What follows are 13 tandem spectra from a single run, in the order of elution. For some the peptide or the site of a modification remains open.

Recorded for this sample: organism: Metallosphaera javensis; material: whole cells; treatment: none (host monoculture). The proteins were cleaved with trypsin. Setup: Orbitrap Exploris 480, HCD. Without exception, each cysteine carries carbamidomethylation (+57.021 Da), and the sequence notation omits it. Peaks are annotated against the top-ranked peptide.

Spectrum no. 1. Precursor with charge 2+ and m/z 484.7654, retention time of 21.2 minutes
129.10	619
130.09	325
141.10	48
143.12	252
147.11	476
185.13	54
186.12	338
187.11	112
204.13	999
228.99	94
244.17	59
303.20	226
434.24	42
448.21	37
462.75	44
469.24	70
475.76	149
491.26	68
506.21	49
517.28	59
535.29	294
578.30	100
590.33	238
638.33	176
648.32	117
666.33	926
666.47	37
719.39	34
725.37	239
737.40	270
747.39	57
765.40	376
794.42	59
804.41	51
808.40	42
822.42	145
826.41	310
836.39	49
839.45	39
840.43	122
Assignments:
- 147.11: y(1)
- 204.13: y(2)
- 303.20: y(3)
- 434.24: y(4)
- 491.26: y(5)
- 578.30: y(6)
- 725.37: y(7)
- 826.41: y(8)
- 244.17: b(2)
- 535.29: b(5)
- 666.33: b(6)
- 765.40: b(7)
- 822.42: b(8)
- 129.10: y(1)-H2O
- 130.09: y(1)-NH3
- 186.12: y(2)-H2O
- 187.11: y(2)-NH3
- 808.40: y(8)-H2O
- 517.28: b(5)-H2O
- 648.32: b(6)-H2O
- 747.39: b(7)-H2O
- 804.41: b(8)-H2O
- 638.33: a(6)
- 737.40: a(7)
- 794.42: a(8)
- 475.76: p-H2O++
Proposed peptide: K(me)TFSGMVGK
ID confidence: 90%
Molecular formula: C43H73N11O12S
Theoretical neutral mass: 967.5161 Da
Observed mass: 967.516 Da

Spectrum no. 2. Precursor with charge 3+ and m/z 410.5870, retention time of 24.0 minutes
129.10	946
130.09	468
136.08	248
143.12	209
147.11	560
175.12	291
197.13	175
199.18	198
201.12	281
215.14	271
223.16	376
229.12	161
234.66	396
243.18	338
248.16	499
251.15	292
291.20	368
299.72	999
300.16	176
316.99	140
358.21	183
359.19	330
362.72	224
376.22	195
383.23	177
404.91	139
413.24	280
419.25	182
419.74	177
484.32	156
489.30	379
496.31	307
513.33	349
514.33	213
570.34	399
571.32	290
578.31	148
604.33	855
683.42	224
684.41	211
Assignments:
- 147.11: y(1)
- 248.16: y(2)
- 376.22: y(3)
- 489.30: y(4)
- 604.33: y(5)
- 129.10: y(1)-H2O
- 130.09: y(1)-NH3
- 358.21: y(3)-H2O
- 359.19: y(3)-NH3
- 383.23: b(3)-NH3
- 496.31: b(4)-NH3
- 362.72: b(6)-NH3++
- 404.91: p-NH3+++
Proposed peptide: K(me)KELLDLQTK
ID confidence: 65%
Next best: KK(me)ELLDLQTK [15%]; KKE(me)LLDLQTK [5%]
Same sequence; the site is what is uncertain.
Observed mass: 1228.739 Da

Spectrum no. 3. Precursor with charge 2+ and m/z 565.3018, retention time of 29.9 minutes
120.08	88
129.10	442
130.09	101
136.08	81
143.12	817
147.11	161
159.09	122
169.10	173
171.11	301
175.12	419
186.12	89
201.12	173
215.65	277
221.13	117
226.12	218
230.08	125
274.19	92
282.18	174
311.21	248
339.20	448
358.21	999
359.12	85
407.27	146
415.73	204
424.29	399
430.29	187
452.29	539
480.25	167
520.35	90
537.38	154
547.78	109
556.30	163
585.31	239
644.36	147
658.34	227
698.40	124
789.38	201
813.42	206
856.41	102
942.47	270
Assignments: -
Proposed peptide: unknown
Observed mass: 1128.589 Da

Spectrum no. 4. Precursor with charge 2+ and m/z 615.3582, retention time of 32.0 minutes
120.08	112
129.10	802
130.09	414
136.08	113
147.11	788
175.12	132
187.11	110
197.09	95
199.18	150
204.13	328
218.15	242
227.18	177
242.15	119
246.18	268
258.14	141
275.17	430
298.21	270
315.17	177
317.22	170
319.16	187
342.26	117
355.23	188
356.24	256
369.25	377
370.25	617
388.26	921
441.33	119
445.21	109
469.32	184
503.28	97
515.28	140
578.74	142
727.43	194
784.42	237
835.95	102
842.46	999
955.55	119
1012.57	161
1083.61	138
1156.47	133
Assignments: -
Proposed peptide: no confident match
Observed mass: 1228.702 Da

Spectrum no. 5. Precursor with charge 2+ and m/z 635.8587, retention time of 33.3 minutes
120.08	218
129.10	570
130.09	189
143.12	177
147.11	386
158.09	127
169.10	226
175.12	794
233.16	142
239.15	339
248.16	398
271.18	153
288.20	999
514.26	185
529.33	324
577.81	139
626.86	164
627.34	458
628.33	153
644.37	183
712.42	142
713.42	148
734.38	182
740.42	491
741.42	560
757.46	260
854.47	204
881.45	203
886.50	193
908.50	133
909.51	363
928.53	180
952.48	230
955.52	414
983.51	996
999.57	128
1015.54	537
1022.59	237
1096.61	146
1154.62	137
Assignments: -
Proposed peptide: no peptide assigned
Observed mass: 1269.703 Da

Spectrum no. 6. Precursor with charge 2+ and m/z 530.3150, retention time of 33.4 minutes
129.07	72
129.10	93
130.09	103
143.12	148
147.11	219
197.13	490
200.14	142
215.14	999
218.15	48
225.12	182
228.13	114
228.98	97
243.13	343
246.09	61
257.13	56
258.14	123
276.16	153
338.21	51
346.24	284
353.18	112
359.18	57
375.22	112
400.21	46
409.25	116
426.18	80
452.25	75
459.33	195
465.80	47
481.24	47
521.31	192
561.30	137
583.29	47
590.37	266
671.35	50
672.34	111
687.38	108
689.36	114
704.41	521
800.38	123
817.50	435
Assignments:
- 147.11: y(1)
- 346.24: y(3)
- 459.33: y(4)
- 590.37: y(5)
- 704.41: y(6)
- 817.50: y(7)
- 409.25: y(7)++
- 465.80: y(8)++
- 243.13: b(2)
- 129.10: y(1)-H2O
- 130.09: y(1)-NH3
- 687.38: y(6)-NH3
- 225.12: b(2)-H2O
- 338.21: b(3)-H2O
- 452.25: b(4)-H2O
- 583.29: b(5)-H2O
- 215.14: a(2)
- 521.31: p-H2O++
- 200.14: int. GK(me)
- 228.13: int. LN
- 246.09: int. NM
- 359.18: int. LNM
Proposed peptide: ELLNMIGK(me)K
ID confidence: 90%
Molecular formula: C47H86N12O13S
Theoretical neutral mass: 1058.6158 Da
Observed mass: 1058.615 Da

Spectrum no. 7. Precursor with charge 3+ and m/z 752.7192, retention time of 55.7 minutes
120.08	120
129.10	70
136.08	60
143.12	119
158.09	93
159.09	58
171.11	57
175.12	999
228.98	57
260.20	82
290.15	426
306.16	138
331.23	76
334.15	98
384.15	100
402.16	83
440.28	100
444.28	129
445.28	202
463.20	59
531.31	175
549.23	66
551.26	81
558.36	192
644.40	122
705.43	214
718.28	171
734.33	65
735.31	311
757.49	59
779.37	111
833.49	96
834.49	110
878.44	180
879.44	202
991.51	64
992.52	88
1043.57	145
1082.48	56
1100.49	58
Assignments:
- 444.28: y(4)
- 531.31: y(5)
- 644.40: y(6)
- 757.49: y(7)
- 1043.57: y(10)
- 171.11: b(2)
- 1100.49: b(10)
- 129.10: y(1)-H2O
- 1082.48: b(10)-H2O
- 143.12: a(2)
- 120.08: Imm-F
Proposed peptide: GLNMGHQFNTLGNN(deam)LISPTVK
ID confidence: 45%
Next best: GLNMGHQFNTLGN(deam)NLISPTVK [40%]
Same sequence; the site is what is uncertain.
Observed mass: 2255.136 Da

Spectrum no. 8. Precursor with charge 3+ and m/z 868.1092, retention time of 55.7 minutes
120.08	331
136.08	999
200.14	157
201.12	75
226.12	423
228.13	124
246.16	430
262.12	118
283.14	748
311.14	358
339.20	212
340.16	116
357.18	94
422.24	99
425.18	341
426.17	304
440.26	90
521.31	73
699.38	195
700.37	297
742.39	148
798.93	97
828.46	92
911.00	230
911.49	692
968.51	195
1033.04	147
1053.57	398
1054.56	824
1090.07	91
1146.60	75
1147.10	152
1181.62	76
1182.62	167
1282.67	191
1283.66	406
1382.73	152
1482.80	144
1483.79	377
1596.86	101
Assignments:
- 246.16: y(2)
- 700.37: y(6)
- 828.46: y(7)
- 1054.56: y(9)
- 1182.62: y(10)
- 1283.66: y(11)
- 1382.73: y(12)
- 1483.79: y(13)
- 742.39: y(13)++
- 1596.86: y(14)
- 798.93: y(14)++
- 911.49: y(16)++
- 968.51: y(17)++
- 1033.04: y(18)++
- 1146.60: y(20)++
- 311.14: b(2)
- 425.18: b(3)
- 283.14: a(2)
- 200.14: int. NL-CO
- 201.12: int. TV
- 226.12: int. PQ
- 228.13: int. NL
- 262.12: int. FN
- 339.20: int. PQI
- 340.16: int. NPQ
- 357.18: int. NLE
- 120.08: Imm-F
- 136.08: Imm-Y
- 1147.10: y(20)++ 13C
Proposed peptide: YFNLENPQITVTQPEKPELN(deam)AR
ID confidence: 98%
Molecular formula: C116H180N30O38
Theoretical neutral mass: 2601.3075 Da
Observed mass: 2601.306 Da

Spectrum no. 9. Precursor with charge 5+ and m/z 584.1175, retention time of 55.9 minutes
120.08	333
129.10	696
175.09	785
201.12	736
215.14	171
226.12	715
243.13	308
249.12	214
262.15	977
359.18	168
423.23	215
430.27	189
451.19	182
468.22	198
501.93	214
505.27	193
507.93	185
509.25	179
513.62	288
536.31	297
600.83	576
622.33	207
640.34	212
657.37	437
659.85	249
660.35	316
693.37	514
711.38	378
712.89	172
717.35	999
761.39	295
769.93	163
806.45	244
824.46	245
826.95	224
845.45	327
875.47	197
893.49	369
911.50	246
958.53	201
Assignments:
- 958.53: y(8)
- 536.31: y(9)++
- 600.83: y(10)++
- 657.37: y(11)++
- 769.93: y(13)++
- 513.62: y(13)+++
- 826.95: y(15)++
- 640.34: b(5)
- 711.38: b(6)
- 824.46: b(7)
- 911.50: b(8)
- 129.10: y(1)-H2O
- 712.89: y(12)-NH3++
- 509.25: b(4)-H2O
- 622.33: b(5)-H2O
- 693.37: b(6)-H2O
- 806.45: b(7)-H2O
- 893.49: b(8)-H2O
- 249.12: a(2)
- 468.22: int. PQQGG
- 120.08: Imm-F
Proposed peptide: EFLHLAISPQQGGPQLELVKPEKDS(fo)K
ID confidence: 15%
Next best: EFLHLAISPQQGGPQLELVK(fo)PEKDSK [10%]; EFLHLAISPQQGGPQLELVKPEK(fo)DSK [10%]
Same sequence; the site is what is uncertain.
Observed mass: 2915.551 Da

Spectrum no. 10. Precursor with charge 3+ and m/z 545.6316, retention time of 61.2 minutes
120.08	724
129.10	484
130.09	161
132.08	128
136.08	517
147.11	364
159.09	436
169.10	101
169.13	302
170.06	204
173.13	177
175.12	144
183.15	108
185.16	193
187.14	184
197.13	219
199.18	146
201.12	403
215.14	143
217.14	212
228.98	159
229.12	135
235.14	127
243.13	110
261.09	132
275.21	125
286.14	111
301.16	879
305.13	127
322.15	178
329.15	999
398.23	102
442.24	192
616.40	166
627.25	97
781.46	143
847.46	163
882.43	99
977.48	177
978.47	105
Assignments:
- 147.11: y(1)
- 275.21: y(2)
- 616.40: y(5)
- 129.10: y(1)-H2O
- 130.09: y(1)-NH3
- 322.15: a(2)
- 136.08: Imm-Y
- 159.09: Imm-W
Proposed peptide: WYVDLDNIQ(deam)IVKK
ID confidence: 70%
Observed mass: 1633.873 Da

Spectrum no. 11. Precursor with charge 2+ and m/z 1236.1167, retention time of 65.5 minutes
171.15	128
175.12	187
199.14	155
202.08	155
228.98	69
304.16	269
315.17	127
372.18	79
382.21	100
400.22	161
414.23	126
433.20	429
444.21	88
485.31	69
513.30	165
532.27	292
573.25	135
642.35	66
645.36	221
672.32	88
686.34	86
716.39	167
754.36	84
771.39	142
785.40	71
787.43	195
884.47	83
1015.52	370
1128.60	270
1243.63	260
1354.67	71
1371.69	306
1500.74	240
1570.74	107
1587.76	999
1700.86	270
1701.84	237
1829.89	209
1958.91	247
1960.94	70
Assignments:
- 1700.86: y(15)
- 372.18: b(3)
- 672.32: b(6)
- 771.39: b(7)
- 884.47: b(8)
- 1500.74: b(14)
- 1587.76: b(15)
- 1960.94: b(18)
- 754.36: b(7)-NH3
- 1570.74: b(15)-NH3
- 1829.89: b(17)-H2O
Proposed peptide: EIESRGVITMNNVGSM(ox)LLARDK plus a sodium ion in place of a proton (+21.982 Da), site not determined
ID confidence: 30%
Next best: EIESRGVITM(ox)NNVGSMLLARDK, carrying a sodium ion in place of a proton (+21.982 Da) at an undetermined site [5%]
Same sequence; the site is what is uncertain.
Observed mass: 2470.219 Da

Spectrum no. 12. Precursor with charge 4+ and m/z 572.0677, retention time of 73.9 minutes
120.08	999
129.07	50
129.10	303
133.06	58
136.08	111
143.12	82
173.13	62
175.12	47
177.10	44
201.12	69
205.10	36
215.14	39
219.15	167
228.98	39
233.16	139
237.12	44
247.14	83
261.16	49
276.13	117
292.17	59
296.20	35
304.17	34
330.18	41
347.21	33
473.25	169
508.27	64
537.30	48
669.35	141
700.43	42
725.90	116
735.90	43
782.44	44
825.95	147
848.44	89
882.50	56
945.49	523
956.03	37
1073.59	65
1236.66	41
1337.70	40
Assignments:
- 945.49: y(7)
- 473.25: y(7)++
- 1073.59: y(8)
- 537.30: y(8)++
- 1236.66: y(9)
- 1337.70: y(10)
- 669.35: y(10)++
- 725.90: y(11)++
- 782.44: y(12)++
- 825.95: y(13)++
- 882.50: y(14)++
- 956.03: y(15)++
- 129.07: b(2)
- 276.13: b(3)
- 120.08: Imm-F
- 136.08: Imm-Y
Proposed peptide: AGFVFLSLITYKPPK(me)EFWK
ID confidence: 50%
Next best: AGFVFLSLITYKPPKE(me)FWK [20%]; AGFVFLSLITYKPPKEFWK(me) [10%]
Same sequence; the site is what is uncertain.
Observed mass: 2284.242 Da

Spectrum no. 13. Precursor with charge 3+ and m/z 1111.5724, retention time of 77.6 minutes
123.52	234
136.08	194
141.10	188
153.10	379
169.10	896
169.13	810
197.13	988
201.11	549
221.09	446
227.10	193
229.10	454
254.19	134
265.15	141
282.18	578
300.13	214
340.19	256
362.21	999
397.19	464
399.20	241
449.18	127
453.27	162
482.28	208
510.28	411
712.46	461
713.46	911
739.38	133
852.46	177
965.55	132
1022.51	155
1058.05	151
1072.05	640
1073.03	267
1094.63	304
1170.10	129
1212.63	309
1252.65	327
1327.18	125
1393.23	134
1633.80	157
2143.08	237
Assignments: -
Proposed peptide: no confident match
Observed mass: 3331.695 Da